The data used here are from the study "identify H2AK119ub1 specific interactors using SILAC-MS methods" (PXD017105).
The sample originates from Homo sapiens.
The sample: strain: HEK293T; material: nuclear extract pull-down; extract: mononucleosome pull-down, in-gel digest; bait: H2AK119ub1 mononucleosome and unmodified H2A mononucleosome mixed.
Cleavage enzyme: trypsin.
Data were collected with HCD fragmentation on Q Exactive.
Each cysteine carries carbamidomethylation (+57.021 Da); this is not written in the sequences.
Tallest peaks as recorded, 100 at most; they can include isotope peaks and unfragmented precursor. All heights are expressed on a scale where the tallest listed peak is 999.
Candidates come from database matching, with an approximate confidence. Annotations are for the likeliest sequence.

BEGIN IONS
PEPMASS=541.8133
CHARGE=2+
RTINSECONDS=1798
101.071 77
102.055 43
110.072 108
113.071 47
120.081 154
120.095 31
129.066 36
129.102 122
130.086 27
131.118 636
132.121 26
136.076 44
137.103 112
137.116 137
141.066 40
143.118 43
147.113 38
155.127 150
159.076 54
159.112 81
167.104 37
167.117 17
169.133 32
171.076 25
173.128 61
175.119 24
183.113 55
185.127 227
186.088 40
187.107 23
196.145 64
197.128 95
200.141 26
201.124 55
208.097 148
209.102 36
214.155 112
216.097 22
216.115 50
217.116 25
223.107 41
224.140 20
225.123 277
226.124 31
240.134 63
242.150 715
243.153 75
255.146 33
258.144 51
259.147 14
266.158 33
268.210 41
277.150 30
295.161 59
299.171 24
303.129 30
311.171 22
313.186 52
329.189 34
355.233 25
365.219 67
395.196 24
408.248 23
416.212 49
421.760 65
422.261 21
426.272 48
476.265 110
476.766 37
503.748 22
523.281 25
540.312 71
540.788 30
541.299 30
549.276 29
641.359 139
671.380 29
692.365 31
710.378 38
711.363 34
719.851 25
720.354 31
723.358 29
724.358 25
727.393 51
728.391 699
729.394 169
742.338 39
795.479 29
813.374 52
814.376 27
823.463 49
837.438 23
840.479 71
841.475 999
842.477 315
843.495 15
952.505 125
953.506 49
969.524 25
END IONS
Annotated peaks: 841.475 (y7+); 242.150 (b2+); 728.391 (y6+); 842.477 (y7+ isotope); 225.123 (b2-NH3+); 185.127 (y1+); 729.394 (y6+ isotope); 641.359 (y5+); 952.505 (y8-NH3+); 214.155 (a2+); 476.265 (y8-H2O++); 101.071 (imm(Q)); 243.153 (b2+ isotope); 173.128 (IS-CO internal); 201.124 (IS internal); 183.113 (IS-H2O internal); 313.186 (y2+); 823.463 (y7-H2O+); 953.506 (y8-NH3+ isotope); 416.212 (ISTN internal); 426.272 (y3+); 710.378 (y6-H2O+); 476.766 (y8-H2O++ isotope); 711.363 (y6-NH3+); 226.124 (b2-NH3+ isotope); 303.129 (STN internal); 523.281 (y4-NH3+); 355.233 (b3+); 969.524 (y8+); 216.097 (TN internal); 224.140 (b2-H2O+); 167.117 (y1-H2O+)
Peptide call: LQISTNLQR(+10)
Confidence: 99%
Modifications: a heavy SILAC label on R9
Chemical formula: C39[13C]6H81N11[15N]4O15
Explained intensity: 55%
Bonds covered: 7 of 8
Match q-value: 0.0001
Measured neutral mass: 1081.612 Da
Order not shown by the fragments: T5-N6